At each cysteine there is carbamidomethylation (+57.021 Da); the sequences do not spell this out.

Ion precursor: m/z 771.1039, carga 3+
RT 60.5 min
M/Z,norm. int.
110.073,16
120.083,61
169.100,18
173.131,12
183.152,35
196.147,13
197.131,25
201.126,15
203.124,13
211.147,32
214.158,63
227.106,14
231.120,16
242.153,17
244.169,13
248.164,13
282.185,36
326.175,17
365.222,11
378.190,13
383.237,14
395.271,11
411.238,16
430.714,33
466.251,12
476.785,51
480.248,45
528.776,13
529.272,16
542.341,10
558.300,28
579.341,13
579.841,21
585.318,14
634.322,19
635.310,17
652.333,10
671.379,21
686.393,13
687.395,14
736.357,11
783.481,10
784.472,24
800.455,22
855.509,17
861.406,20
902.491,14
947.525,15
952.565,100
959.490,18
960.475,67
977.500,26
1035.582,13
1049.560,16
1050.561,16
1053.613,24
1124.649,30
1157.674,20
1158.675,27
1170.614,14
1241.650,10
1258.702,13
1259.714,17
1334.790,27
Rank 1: QIAAMHPEVPLATPALLFYTK (secure)
Modifications: none; Molecular formula: C109H171N25O28S; Precursor error: +19.6 ppm; Bonds covered: 11 of 20; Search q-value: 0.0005; Observed mass: 2310.290 Da; Order not shown by the fragments: Q1-I2, A3-H6, P7-V9, P10-L11, F18-Y19, T20-K21
Assigned peaks:
* 110.073 = imm. H
* 120.083 = imm. F
* 169.100 = internal PA
* 183.152 = internal PL-CO
* 197.131 = internal VP
* 211.147 = internal PL
* 214.158 = a_2
* 227.106 = internal PE
* 242.153 = b_2
* 248.164 = y_2
* 282.185 = internal PLA
* 326.175 = internal PEV
* 383.237 = internal PLAT
* 395.271 = internal PALL
* 430.714 = b_8-H2O++
* 476.785 = y_8++
* 480.248 = b_9-H2O++
* 528.776 = b_10-H2O++
* 529.272 = b_10-NH3++
* 542.341 = internal PALLF
* 558.300 = y_4
* 585.318 = b_11-H2O++
* 634.322 = b_6-H2O
* 635.310 = b_6-NH3
* 652.333 = b_6
* 671.379 = y_5
* 784.472 = y_6
* 855.509 = y_7
* 861.406 = b_8-NH3
* 952.565 = y_8
* 959.490 = b_9-H2O
* 960.475 = b_9-NH3
* 977.500 = b_9
* 1035.582 = y_19++
* 1053.613 = y_9
* 1124.649 = y_10
* 1170.614 = b_11-NH3
* 1241.650 = b_12-NH3
* 1334.790 = y_12

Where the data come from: Recorded for this sample: material: bacterial cells; medium: meat simulation medium; time: exponential growth phase. Digestion enzyme: trypsin. The instrument in this experiment was Q Exactive HF-X; ions were fragmented by HCD.